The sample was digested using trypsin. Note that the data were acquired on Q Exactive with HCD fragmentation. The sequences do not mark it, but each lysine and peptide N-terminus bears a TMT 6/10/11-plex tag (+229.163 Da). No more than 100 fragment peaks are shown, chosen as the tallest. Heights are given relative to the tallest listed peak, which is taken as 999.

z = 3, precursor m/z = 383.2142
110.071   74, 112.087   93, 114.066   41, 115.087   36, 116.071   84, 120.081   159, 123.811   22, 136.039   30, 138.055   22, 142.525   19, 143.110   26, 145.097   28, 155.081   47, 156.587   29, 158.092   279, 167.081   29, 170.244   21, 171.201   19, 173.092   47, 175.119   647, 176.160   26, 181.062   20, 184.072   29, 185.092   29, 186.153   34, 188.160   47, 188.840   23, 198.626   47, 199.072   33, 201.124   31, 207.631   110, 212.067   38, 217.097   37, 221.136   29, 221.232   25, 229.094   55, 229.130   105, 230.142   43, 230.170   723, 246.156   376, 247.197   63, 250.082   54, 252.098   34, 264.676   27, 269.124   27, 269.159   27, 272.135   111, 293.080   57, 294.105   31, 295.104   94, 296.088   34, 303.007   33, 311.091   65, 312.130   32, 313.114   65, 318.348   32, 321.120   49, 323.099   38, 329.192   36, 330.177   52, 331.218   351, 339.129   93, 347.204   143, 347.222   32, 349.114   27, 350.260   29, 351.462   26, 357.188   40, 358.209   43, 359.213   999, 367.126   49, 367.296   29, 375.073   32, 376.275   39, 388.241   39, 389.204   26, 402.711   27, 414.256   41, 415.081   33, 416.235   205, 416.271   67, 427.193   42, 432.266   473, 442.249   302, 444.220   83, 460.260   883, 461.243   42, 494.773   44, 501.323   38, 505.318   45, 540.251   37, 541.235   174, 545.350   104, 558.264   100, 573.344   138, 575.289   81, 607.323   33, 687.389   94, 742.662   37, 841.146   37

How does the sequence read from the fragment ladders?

The neutral mass is 1146.621 Da for the 3+ precursor at m/z 383.2142.

Starting from water plus a proton (19.018), the y series reads from the C-terminus:
y1 175.119: +156.101 = R
y2 246.156: +71.037 = A
y3 347.204: +101.048 = T
y4 461.243: +114.039 = N
y5 575.289: +114.046 = N
Delta mass, final y ion to intact peptide (MH+): 572.34 = an unread stretch

b fragments, read from the N-terminus, starting with one proton (1.007):
b1 359.213: +358.206 = E with the terminal +229.16
b2 460.260: +101.047 = T
b3 573.344: +113.084 = L/I
b4 687.389: +114.045 = N

Spectrum assigned to ETLNNTAR (calc. 1146.620 Da). The ladders do not distinguish L from I.

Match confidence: 99%
Peak assignments: b1 = 359.213, b2 = 460.260, whole tag = 230.170, y1 = 175.119, a2 = 432.266, y2 = 246.156, a1 = 331.218, b2-H2O = 442.249, y1-NH3 = 158.092, y3 = 347.204, b3 = 573.344, y2-NH3 = 229.130, a3 = 545.350, y5-NH3 = 558.264, b4 = 687.389, imm. R-NH3 = 112.087, y4-NH3 = 444.220, y5 = 575.289, internal NN = 229.094, y3-NH3 = 330.177, internal TA-H2O = 155.081, internal TA = 173.092, y4 = 461.243, y3-H2O = 329.192, internal TA-CO = 145.097